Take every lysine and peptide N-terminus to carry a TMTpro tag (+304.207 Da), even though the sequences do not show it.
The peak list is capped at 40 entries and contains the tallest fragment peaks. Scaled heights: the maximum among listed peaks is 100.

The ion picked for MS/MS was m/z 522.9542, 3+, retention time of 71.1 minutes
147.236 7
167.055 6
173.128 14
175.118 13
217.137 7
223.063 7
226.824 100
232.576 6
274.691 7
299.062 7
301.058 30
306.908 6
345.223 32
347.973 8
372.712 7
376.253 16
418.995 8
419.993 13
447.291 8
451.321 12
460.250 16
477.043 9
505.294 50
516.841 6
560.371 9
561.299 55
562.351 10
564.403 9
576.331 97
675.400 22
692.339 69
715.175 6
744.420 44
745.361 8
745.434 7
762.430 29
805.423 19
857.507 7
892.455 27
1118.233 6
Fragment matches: 175.118 y_1 +R; 345.223 y_3 +AV; 460.250 y_4 +D; 561.299 y_5 +T; 692.339 y_6 +M; 805.423 y_7 +I; 892.455 y_8 +S; 376.253 b_1 +A; 505.294 b_2 +E; 576.331 b_3 +A; 675.400 b_4 +V; 762.430 b_5 +S; 744.420 b_5-H2O; 857.507 b_6-H2O
Likeliest peptide: AEAVSIMTDAVR (secure)
Chemical formula: C60[13C]7H116N16[15N]2O22S
Monoisotopic mass: 1565.8408 Da
Matched intensity: 60%
Bonds covered: 10 of 11
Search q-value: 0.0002
Residues whose order the peaks leave open: A10-V11

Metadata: Protease used: trypsin. Note that the instrument was Orbitrap Fusion Lumos.